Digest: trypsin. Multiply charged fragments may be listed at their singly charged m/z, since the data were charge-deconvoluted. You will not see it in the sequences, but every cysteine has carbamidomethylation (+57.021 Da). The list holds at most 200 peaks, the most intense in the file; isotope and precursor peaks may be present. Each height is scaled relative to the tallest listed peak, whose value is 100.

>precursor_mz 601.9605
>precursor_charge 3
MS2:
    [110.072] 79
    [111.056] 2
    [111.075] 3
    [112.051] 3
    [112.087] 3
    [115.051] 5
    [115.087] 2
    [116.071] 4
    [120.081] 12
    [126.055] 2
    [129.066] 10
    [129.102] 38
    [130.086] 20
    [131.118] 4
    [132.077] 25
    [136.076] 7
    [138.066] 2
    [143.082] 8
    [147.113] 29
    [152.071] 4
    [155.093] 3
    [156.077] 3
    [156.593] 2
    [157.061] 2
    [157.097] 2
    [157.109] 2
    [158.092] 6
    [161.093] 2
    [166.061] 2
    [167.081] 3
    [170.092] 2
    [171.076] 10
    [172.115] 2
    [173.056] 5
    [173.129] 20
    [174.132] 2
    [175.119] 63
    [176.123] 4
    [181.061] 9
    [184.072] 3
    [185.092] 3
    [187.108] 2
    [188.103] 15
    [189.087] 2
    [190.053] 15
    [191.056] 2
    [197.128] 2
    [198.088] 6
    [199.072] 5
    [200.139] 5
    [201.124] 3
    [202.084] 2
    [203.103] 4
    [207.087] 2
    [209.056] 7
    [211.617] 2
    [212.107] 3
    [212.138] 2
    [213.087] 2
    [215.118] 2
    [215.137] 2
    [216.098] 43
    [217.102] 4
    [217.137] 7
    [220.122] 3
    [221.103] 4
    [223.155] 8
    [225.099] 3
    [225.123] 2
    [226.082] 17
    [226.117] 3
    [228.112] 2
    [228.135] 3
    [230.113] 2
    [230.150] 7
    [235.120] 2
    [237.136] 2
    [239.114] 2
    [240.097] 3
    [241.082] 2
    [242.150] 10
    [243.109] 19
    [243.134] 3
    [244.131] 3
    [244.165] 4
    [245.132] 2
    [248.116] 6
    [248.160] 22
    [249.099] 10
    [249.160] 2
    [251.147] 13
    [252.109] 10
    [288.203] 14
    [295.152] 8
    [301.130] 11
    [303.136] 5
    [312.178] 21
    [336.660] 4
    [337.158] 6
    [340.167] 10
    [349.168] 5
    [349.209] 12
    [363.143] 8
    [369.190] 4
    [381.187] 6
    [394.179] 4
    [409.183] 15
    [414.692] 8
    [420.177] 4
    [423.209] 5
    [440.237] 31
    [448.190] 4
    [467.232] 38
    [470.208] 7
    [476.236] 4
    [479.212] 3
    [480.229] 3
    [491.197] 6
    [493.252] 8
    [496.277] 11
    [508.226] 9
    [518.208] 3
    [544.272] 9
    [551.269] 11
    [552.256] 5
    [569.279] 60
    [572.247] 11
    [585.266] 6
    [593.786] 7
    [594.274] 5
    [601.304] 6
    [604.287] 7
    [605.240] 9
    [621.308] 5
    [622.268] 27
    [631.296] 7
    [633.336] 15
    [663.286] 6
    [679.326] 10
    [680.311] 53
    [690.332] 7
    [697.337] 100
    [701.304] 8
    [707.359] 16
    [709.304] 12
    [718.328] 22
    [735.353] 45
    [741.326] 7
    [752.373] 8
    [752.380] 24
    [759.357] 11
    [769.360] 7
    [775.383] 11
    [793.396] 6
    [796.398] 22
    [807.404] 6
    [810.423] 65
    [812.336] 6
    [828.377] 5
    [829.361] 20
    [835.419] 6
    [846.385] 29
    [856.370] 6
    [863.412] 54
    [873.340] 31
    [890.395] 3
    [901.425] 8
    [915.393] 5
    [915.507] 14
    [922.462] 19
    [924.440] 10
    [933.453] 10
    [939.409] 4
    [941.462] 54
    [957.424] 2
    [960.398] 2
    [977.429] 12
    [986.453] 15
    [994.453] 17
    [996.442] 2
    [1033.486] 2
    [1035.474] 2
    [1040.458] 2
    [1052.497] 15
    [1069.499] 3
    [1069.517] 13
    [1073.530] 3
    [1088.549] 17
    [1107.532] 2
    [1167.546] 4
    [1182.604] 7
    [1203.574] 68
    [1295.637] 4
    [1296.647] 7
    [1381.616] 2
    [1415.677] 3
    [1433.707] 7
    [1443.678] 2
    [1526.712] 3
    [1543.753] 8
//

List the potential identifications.
NQQHNLQMLQEQHR, 99%

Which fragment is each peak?
- y1, 175.119
- y2, 312.178
- y2(2+), 156.593
- y3, 440.237
- y4, 569.279
- y5, 697.337
- y5(2+), 349.168
- y6, 810.423
- y7, 941.462
- y8, 1069.517
- y9, 1182.604
- y10, 1296.647
- y11, 1433.707
- b2, 243.109
- b4, 508.226
- b5, 622.268
- b6, 735.353
- b7, 863.412
- b8, 994.453
- b9, 1107.532
- y1-H2O, 157.109
- y1-NH3, 158.092
- y2-NH3, 295.152
- y3-NH3, 423.209
- y3-NH3(2+), 212.107
- y4-H2O, 551.269
- y4-NH3, 552.256
- y5-H2O, 679.326
- y5-NH3, 680.311
- y5-H2O(2+), 340.167
- y6-NH3, 793.396
- y7-NH3, 924.440
- y8-NH3, 1052.497
- y12-H2O, 1543.753
- b2-H2O, 225.099
- b2-NH3, 226.082
- b4-NH3, 491.197
- b5-NH3, 605.240
- b6-NH3, 718.328
- b7-NH3, 846.385
- b8-NH3, 977.429
- a4, 480.229
- a5, 594.274
- a6, 707.359
- a7, 835.419
- internal NL-CO, 200.139
- internal ML-CO, 217.137
- internal NL, 228.135
- internal LQ, 242.150
- internal ML, 245.132
- internal HN, 252.109
- internal QHNL, 493.252
- immonium H, 110.072
- immonium R-NH3, 112.087
- immonium H iso1, 111.075
- y1 iso1, 176.123

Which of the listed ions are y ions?
y1, y2, y3, y4, y5, y6, y7, y8, y9, y10 and y11.

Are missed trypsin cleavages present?
It has none.

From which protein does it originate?
SFRICE_024929 (SFRICE_024929, A0A2H1W0N5, Spodoptera frugiperda), residues 400 to 413 (not unique: other genes encoding it, 3).

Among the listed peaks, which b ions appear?
b2, b4, b5, b6, b7, b8 and b9.